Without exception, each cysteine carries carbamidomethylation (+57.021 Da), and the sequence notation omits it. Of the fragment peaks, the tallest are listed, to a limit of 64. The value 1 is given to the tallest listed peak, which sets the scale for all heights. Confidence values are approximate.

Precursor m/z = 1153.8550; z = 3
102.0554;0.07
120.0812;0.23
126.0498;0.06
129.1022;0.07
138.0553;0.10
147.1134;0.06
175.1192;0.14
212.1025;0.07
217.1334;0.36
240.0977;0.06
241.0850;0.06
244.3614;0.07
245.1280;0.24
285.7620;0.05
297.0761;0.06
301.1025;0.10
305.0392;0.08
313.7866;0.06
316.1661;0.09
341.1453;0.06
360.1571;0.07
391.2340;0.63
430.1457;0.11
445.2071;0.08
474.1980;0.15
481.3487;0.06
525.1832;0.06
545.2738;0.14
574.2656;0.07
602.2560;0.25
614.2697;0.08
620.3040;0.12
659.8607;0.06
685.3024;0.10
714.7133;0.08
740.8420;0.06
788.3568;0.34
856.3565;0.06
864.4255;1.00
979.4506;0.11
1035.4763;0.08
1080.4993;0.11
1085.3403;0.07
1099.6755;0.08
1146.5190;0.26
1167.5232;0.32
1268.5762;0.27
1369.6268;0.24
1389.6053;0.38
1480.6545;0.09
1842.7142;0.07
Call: GADPFKGDPFQNDPFAEQQTTSTDPFGGDPFK via the M+1 peak - 90%
PTMs: none
Monoisotopic mass: 3457.5375 Da
Bonds covered: 12 of 31
Source protein: Epidermal growth factor receptor substrate 15-like 1 (EPS15L1, Q9UBC2)
Position in protein: 633-664
Neutral mass: 3458.543 Da (M+1 peak)
Residues whose order the peaks leave open: G1-P4, F5-D8, P9-D13, P14-Q19, P25-F26, G27-D29, P30-F31
Fragment assignments: 102.06 immonium E, 120.08 immonium F, 129.10 y1-H2O, 147.11 y1, 217.13 int PF-CO, 245.13 int PF, 316.17 int PFA, 341.15 b4, 360.16 int DPF, 391.23 y3, 445.21 int PFAE, 474.20 int NDPF, 545.27 y5-H2O, 602.26 int PFQND, 620.30 y6, 788.36 b8, 864.43 y8, 979.45 y9, 1035.48 y19^2+, 1080.50 y10, 1146.52 b21^2+, 1167.52 y11, 1268.58 y12, 1369.63 y13, 1389.61 b13, 1480.65 y14-NH3

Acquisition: Species sampled: Homo sapiens. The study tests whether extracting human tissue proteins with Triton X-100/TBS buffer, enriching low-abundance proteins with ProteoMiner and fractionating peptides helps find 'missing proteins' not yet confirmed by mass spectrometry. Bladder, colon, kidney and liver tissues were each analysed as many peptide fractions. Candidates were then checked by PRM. Recorded for this sample: material: kidney tissue; method: LC-MS/MS, Q Exactive HF. Protease used: trypsin. Acquired with HCD fragmentation.